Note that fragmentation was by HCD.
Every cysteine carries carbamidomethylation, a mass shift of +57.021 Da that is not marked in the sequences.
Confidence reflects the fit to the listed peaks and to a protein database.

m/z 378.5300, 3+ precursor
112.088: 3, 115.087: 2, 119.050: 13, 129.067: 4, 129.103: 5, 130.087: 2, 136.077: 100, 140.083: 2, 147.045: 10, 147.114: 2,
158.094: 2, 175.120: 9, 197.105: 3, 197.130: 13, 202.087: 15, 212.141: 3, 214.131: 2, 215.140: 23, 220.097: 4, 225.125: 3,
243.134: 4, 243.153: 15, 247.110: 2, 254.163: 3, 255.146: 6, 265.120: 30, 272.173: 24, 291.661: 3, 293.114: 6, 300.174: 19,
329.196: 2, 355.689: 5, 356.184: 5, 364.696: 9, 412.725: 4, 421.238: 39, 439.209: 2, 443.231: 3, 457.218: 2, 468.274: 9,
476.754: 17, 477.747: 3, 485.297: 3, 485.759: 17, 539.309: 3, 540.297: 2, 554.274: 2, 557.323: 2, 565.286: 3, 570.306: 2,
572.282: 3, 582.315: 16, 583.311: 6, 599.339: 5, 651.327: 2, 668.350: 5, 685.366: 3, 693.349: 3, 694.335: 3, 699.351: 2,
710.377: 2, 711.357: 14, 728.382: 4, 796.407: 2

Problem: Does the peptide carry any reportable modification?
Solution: No modifications to list.

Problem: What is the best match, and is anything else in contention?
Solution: {"YEIENGRPR": 0.99}

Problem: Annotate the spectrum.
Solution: 112.088 Imm-R-NH3 | 136.077 Imm-Y | 158.094 y1-NH3 | 175.120 y1 | 214.131 GR internal | 215.140 EI-CO internal | 225.125 EI-H2O internal | 243.134 EI internal | 243.153 y4(2+) | 254.163 y2-H2O | 255.146 y2-NH3 | 265.120 a2 | 272.173 y2 | 291.661 y5-NH3(2+) | 293.114 b2 | 300.174 y5(2+) | 355.689 y6-H2O(2+) | 356.184 y6-NH3(2+) | 364.696 y6(2+) | 412.725 y7-NH3(2+) | 421.238 y7(2+) | 457.218 ENGR internal | 468.274 y4-NH3 | 476.754 y8-H2O(2+) | 485.297 y4 | 485.759 y8(2+) | 582.315 y5-NH3 | 599.339 y5 | 710.377 y6-H2O | 711.357 y6-NH3 | 728.382 y6